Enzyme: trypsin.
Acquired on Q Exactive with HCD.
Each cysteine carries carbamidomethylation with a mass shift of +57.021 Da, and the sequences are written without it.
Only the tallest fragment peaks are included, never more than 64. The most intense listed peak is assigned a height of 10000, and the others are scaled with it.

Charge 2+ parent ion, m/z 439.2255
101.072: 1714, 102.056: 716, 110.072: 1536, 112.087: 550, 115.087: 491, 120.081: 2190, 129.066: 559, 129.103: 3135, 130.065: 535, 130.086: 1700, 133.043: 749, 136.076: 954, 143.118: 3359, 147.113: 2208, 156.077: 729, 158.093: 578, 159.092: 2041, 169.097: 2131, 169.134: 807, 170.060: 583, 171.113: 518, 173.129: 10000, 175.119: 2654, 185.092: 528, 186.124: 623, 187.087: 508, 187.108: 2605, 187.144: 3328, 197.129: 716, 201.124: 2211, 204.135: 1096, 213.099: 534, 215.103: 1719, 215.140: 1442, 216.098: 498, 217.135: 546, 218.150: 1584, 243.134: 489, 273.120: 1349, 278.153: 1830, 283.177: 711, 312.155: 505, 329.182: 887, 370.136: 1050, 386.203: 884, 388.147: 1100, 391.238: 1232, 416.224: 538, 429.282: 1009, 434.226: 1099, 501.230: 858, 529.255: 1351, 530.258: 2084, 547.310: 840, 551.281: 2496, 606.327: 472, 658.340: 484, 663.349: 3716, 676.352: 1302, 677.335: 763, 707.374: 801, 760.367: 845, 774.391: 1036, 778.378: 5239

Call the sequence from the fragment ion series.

Precursor m/z 439.2255 at 2+ works out to 876.436 Da neutral mass.

y series, C-terminal residue first, counted from water plus a proton (19.018):
y1 147.113: +128.095 = K
y2 278.153: +131.040 = M
y3 391.238: +113.085 = L/I
y5 606.327: +215.089 = perhaps N + T, or Q + S (order unknown)
y6 663.349: +57.022 = G
y7 778.378: +115.029 = D
Intact peptide (MH+) less the final y ion: 99.07 = V

These singly charged ions give only part of the sequence: VDG[gap 215.089]LMK. Read L as L or I.

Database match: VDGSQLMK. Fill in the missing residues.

SQ accounts for the 215.089 gap (calc. 215.091).
Total: 876.438 Da calculated, 876.436 Da from the precursor.

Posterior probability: 99%
Peak identities:
- y(7), 778.378
- y(6), 663.349
- y(1)-H2O, 129.103
- a(2), 187.108
- y(1), 147.113
- y(2), 278.153
- b(2), 215.103
- imm. Q, 101.072
- y(1)-NH3, 130.086
- int(GSQ), 273.120
- y(3), 391.238
- int(DGSQ), 388.147
- int(SQL), 329.182
- int(GSQL), 386.203
- y(7)-H2O, 760.367
- y(5), 606.327